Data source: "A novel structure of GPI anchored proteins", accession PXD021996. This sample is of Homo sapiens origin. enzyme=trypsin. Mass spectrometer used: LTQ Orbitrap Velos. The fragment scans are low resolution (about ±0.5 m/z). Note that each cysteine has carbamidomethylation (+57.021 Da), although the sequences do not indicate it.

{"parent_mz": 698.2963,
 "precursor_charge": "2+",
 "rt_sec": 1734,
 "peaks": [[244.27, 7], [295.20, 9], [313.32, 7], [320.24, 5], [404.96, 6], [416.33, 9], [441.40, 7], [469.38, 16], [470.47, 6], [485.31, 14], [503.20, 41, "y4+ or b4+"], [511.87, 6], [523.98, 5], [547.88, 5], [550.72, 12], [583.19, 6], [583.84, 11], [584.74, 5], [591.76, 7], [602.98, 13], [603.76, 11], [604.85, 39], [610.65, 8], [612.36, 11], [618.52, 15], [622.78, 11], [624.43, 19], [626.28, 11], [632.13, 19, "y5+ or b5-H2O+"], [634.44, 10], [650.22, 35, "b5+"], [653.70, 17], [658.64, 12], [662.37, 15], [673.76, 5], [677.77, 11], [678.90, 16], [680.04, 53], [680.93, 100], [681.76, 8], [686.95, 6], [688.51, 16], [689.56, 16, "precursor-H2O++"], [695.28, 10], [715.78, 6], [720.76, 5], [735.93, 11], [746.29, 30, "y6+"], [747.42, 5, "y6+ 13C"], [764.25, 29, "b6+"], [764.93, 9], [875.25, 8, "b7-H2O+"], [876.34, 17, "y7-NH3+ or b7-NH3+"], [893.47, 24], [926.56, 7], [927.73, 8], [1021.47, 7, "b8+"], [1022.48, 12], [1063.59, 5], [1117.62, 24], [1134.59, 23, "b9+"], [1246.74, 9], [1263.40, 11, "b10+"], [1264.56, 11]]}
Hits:
1) DLCNFNEQLEN	0.99
Molecular formula: C57H86N16O23S
Theoretical neutral mass: 1394.5772 Da
Bonds covered: 5 of 10
Species: Homo sapiens
Observed mass: 1394.578 Da
Peptide ends: one end was not made by the enzyme
Stretches of unproven order: D1-F5, E7-Q8